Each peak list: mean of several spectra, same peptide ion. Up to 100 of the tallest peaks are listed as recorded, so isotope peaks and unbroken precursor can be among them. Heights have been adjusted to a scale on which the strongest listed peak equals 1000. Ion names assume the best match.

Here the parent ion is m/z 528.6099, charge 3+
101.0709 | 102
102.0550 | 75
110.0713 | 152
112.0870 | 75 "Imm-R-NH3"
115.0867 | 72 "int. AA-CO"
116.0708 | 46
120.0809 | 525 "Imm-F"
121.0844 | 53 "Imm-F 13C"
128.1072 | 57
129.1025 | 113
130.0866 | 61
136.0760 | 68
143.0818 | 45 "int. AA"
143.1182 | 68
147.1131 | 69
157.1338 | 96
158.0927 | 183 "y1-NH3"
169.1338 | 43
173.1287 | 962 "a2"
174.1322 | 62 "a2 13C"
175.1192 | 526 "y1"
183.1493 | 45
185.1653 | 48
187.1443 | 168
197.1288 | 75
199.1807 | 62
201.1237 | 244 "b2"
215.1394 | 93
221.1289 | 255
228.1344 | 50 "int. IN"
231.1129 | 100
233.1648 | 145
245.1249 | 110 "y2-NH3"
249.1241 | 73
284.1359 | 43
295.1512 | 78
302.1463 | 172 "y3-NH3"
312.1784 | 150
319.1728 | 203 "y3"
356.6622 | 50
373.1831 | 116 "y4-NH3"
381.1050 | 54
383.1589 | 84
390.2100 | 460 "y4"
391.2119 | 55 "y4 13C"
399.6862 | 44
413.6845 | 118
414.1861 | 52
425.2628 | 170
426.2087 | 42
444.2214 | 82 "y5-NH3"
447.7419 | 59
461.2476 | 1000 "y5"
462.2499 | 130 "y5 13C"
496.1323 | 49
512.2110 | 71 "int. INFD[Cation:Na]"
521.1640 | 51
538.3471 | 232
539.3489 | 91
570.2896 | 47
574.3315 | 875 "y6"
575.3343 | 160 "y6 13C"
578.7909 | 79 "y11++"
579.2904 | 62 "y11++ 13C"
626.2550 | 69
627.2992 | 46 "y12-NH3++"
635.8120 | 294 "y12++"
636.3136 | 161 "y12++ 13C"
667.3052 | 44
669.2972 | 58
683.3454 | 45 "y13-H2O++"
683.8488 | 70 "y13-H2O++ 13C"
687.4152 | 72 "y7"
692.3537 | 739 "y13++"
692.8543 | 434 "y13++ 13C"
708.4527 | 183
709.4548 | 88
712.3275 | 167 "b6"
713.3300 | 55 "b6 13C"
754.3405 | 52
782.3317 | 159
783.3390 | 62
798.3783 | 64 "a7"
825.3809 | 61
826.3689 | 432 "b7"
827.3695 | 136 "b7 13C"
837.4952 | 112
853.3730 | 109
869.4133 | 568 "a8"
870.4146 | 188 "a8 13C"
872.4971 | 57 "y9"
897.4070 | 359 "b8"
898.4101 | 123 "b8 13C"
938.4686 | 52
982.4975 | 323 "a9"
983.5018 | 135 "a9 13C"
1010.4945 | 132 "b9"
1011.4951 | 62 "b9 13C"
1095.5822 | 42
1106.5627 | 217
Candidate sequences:
1. TVINFDNAIIAAGSR + a sodium ion in place of a proton (+21.982 Da) (site open) (very high, 99%)

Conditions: The sample originates from Escherichia coli. The fragments were produced by HCD.